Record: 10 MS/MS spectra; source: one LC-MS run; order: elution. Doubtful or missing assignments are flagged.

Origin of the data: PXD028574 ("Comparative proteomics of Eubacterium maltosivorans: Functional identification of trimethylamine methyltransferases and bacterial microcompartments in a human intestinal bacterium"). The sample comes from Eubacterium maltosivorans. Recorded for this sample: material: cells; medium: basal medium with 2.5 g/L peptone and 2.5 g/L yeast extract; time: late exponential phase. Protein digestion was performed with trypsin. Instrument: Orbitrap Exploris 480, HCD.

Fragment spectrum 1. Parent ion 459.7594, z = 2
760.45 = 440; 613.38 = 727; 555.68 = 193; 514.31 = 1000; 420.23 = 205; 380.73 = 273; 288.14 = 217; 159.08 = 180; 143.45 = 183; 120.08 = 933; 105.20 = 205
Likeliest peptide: GTFVNRPK
ID confidence: 90%
What each peak is: 514.31 y4; 613.38 y5; 760.45 y6; 380.73 y6^2; 159.08 b2; 288.14 b3-H2O; 120.08 imm(F)

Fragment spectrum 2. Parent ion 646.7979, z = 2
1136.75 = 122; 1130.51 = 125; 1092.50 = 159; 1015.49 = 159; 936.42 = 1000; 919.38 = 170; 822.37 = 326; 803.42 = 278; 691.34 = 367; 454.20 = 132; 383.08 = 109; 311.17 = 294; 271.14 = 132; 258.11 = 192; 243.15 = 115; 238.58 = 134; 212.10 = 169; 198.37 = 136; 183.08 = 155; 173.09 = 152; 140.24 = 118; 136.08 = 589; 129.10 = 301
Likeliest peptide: EAGVNMTENTAR
ID confidence: 90%
What each peak is: 691.34 y6; 822.37 y7; 936.42 y8; 1092.50 y10; 258.11 b3; 919.38 y8-NH3; 183.08 b2-H2O; 454.20 b5-NH3; 173.09 a2; 271.14 internal GVN

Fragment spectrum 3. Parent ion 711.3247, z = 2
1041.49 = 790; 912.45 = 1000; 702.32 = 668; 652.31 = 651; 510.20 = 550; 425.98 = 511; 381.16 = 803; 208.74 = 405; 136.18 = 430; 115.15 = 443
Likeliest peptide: ADGHEFIAYENR
ID confidence: 90%
What each peak is: 652.31 y5; 912.45 y7; 1041.49 y8; 381.16 b4; 510.20 b5; 702.32 parent-H2O^2

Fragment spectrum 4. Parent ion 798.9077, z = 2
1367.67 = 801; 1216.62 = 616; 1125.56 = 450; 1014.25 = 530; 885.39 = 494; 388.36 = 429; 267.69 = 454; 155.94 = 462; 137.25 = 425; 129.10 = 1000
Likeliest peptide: KTLEQLSETDAYAK
ID confidence: 60%
What each peak is: 1125.56 y10; 1367.67 y12; 1216.62 b11; 129.10 y1-H2O

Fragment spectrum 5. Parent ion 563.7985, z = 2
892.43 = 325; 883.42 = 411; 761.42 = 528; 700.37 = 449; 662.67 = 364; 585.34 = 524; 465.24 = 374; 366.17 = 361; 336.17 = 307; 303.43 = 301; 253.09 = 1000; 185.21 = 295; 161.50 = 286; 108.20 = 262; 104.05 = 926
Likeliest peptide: DHLVVGEMVK
ID confidence: 90%
What each peak is: 761.42 y7; 253.09 b2; 366.17 b3; 465.24 b4; 104.05 imm(M)

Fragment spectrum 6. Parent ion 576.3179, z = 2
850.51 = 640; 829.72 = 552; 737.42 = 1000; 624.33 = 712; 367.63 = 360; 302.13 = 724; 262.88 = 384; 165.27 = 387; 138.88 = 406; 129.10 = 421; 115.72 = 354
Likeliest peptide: SDVILFSAATK
ID confidence: 90%
What each peak is: 624.33 y6; 737.42 y7; 850.51 y8; 302.13 b3; 129.10 y1-H2O

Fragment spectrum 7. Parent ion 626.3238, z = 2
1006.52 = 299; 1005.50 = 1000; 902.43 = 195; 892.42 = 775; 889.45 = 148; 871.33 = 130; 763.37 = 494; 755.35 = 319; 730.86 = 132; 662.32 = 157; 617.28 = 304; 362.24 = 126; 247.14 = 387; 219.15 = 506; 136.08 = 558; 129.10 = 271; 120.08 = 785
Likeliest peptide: FVIETMEAGVR
ID confidence: 90%
What each peak is: 662.32 y6; 763.37 y7; 892.42 y8; 1005.50 y9; 247.14 b2; 219.15 a2; 120.08 imm(F)

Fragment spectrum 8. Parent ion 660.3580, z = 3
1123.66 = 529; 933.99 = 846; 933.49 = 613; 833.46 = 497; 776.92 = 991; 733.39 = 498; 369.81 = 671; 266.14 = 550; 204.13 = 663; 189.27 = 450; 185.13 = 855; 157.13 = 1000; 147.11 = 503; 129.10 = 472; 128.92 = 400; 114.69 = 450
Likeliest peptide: IAEISNYVLSGREPFVGK
ID confidence: 90%
What each peak is: 147.11 y1; 204.13 y2; 733.39 y13^2; 776.92 y14^2; 833.46 y15^2; 933.49 y17^2; 185.13 b2; 129.10 y1-H2O; 157.13 a2; 933.99 y17^2 isotope

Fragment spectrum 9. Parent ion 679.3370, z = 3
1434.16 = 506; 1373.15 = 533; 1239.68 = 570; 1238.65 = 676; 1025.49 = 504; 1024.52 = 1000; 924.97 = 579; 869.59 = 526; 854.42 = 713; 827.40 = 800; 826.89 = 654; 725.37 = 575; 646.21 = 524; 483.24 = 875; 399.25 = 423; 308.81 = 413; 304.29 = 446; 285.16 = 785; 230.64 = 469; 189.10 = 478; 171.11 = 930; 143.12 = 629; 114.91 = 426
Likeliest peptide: VANVDEGIDVAVELEHGNR
ID confidence: 90%
What each peak is: 483.24 y4; 725.37 y6; 854.42 y7; 1024.52 y9; 826.89 y15^2; 171.11 b2; 285.16 b3; 143.12 a2; 827.40 y15^2 isotope

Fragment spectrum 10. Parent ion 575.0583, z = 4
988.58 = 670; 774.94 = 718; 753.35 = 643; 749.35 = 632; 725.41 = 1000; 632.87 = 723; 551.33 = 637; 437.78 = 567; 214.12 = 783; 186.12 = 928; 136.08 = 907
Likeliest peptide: NVYADSVVNAYINGEKIATKK
ID confidence: 90%
What each peak is: 437.78 y8^2; 988.58 y9; 551.33 y10^2; 632.87 y11^2; 725.41 y13^2; 774.94 y14^2; 214.12 b2; 749.35 b7; 186.12 a2; 136.08 imm(Y)